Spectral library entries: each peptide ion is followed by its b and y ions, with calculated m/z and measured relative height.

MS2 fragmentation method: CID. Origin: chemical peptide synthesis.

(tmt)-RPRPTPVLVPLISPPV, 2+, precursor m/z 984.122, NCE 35
312.192 130 y3
386.271 70 b1
399.224 50 y4
483.324 20 b2
512.308 10 y5
573.869 40 b8^2
623.403 60 b9^2
625.392 20 y6
639.425 40 b3
671.930 120 b10^2
722.445 60 y7
728.472 250 b11^2
736.478 20 b4
742.964 20 y14^2
785.014 160 b12^2
791.490 20 y15^2
821.513 40 y8
828.530 220 b13^2
837.526 110 b5
877.056 140 b14^2
925.583 80 b15^2
934.597 999 y9
1130.718 30 y11
1146.731 30 b8
1245.799 120 b9
1569.020 50 b12
1581.973 110 y15
1656.052 40 b13

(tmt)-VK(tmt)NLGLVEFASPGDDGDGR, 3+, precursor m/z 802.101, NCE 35
232.140 60 y2
329.239 20 b1
343.752 50 b2^2
394.662 30 y8^2
400.773 50 b3^2
404.189 100 y4
438.178 10 y9^2
457.315 70 b4^2
473.697 60 y10^2
485.826 220 b5^2
519.216 140 y5
542.368 509 b6^2
591.902 480 b7^2
634.243 50 y6
656.424 999 b8^2
661.286 10 y13^2
686.497 30 b2
691.264 60 y7
729.958 410 b9^2
746.339 10 y15^2
765.476 779 b10^2
788.317 310 y8
808.992 100 b11^2
857.519 50 b12^2
875.349 260 y9
886.030 20 b13^2
913.624 30 b4
943.543 170 b14^2
946.386 190 y10
970.645 30 b5
1001.057 190 b15^2
1029.567 20 b16^2
1038.532 50 y18^2
1083.729 60 b6
1087.081 250 b17^2
1093.454 160 y11
1115.591 50 b18^2
1182.797 40 b7
1222.497 120 y12
1311.840 40 b8
1321.566 50 y13
1458.908 20 b9
1491.671 10 y15
1529.946 20 b10
1616.978 30 b11

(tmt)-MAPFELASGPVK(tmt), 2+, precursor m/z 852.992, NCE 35
361.211 390 b1
376.276 500 y1
432.248 629 b2
475.344 20 y2
515.311 10 y8^2
529.301 40 b3
572.397 370 y3
588.845 10 y9^2
629.418 490 y4
637.371 50 y10^2
672.890 150 y11^2
676.369 130 b4
716.450 559 y5
787.488 450 y6
805.412 460 b5
900.572 360 y7
918.496 290 b6
989.533 340 b7
1029.614 150 y8
1076.565 240 b8
1133.586 130 b9
1176.683 50 y9
1230.639 20 b10
1273.735 999 y10
1329.707 180 b11
1344.772 230 y11

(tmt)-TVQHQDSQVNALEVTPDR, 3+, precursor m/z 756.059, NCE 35
331.218 32 b1
348.206 16 b4^2
358.682 32 y6^2
387.199 143 y3
412.235 174 b5^2
430.286 32 b2
450.743 16 y8^2
469.748 317 b6^2
488.246 317 y4
507.764 32 y9^2
513.264 111 b7^2
557.299 63 y10^2
558.345 238 b3
577.294 460 b8^2
587.315 270 y5
621.328 32 y11^2
626.828 634 b9^2
683.849 460 b10^2
695.404 222 b4
716.357 365 y6
719.368 999 b11^2
722.357 111 y13^2
775.910 270 b12^2
786.387 16 y14^2
823.462 48 b5
829.441 254 y7
840.431 317 b13^2
854.916 95 y15^2
889.965 460 b14^2
900.479 143 y8
918.945 16 y16^2
938.489 48 b6
940.489 254 b15^2
968.480 32 y17^2
989.016 349 b16^2
1014.521 349 y9
1025.521 32 b7
1046.529 190 b17^2
1113.590 159 y10
1153.580 95 b8
1241.648 16 y11
1252.648 32 b9
1328.680 48 y12
1443.707 79 y13

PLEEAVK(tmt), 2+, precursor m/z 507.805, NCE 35
211.144 180 b2
338.216 20 y4^2
340.187 260 b3
376.276 999 y1
402.737 20 y5^2
459.279 70 y6^2
469.229 340 b4
475.344 879 y2
540.266 370 b5
546.381 440 y3
639.335 340 b6
675.424 430 y4
804.466 500 y5
917.551 30 y6

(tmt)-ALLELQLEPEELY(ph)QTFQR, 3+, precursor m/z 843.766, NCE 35
301.207 10 b1
303.178 30 y2
414.291 10 b2
450.246 90 y3
518.237 10 y7^2
527.375 40 b3
551.294 80 y4
582.758 30 y8^2
647.279 20 y9^2
656.418 140 b4
679.352 90 y5
695.806 999 y10^2
760.327 80 y11^2
769.502 90 b5
816.869 210 y12^2
880.898 20 y13^2
897.561 150 b6
922.382 120 y6
937.440 30 y14^2
1001.962 20 y15^2
1010.645 140 b7
1035.466 60 y7
1058.504 20 y16^2
1115.046 10 y17^2
1139.687 639 b8
1164.509 30 y8
1293.551 10 y9
1365.783 20 b10
1390.604 140 y10
1494.825 10 b11
1519.646 10 y11

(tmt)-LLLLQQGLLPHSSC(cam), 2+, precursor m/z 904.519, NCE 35
343.254 37 b1
353.113 37 y3
435.711 25 y8^2
456.338 62 b2
490.171 99 y4
499.740 86 y9^2
569.422 234 b3
587.224 617 y5
620.311 136 y11^2
676.853 37 y12^2
682.506 123 b4
700.308 160 y6
728.466 173 b11^2
733.395 49 y13^2
771.982 308 b12^2
810.565 136 b5
813.392 49 y7
815.498 111 b13^2
870.414 74 y8
938.624 123 b6
995.645 111 b7
998.472 49 y9
1108.729 419 b8
1126.531 12 y10
1221.813 999 b9
1239.615 49 y11
1318.866 25 b10
1352.699 37 y12
1465.783 25 y13

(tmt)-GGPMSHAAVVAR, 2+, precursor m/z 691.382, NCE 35
287.192 20 b1
344.213 60 b2
345.224 20 y3
398.702 100 b6^2
434.221 190 b7^2
441.266 10 b3
444.293 30 y4
469.739 350 b8^2
471.253 20 y9^2
515.330 40 y5
519.779 230 y10^2
548.290 20 y11^2
568.808 90 b10^2
572.306 70 b4
586.367 60 y6
604.326 40 b11^2
659.338 999 b5
723.426 70 y7
796.397 40 b6
810.458 50 y8
867.434 30 b7
938.472 60 b8
941.499 10 y9
1037.540 60 b9
1038.551 100 y10
1095.573 40 y11
1136.608 50 b10
1207.646 140 b11

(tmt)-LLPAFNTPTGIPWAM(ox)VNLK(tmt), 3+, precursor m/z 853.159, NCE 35
343.254 30 b1
376.276 140 y1
456.338 80 b2
489.360 50 y2
602.341 999 y8^2
603.403 360 y3
624.428 40 b4
658.884 30 y9^2
687.394 80 y10^2
702.471 90 y4
771.497 90 b5
786.445 250 y12^2
836.968 80 y13^2
885.540 100 b6
920.544 80 y6
986.587 420 b7
1051.569 40 y17^2
1106.623 20 y7
1184.688 30 b9
1203.676 869 y8
1241.709 70 b10
1354.793 360 b11
1571.882 10 y12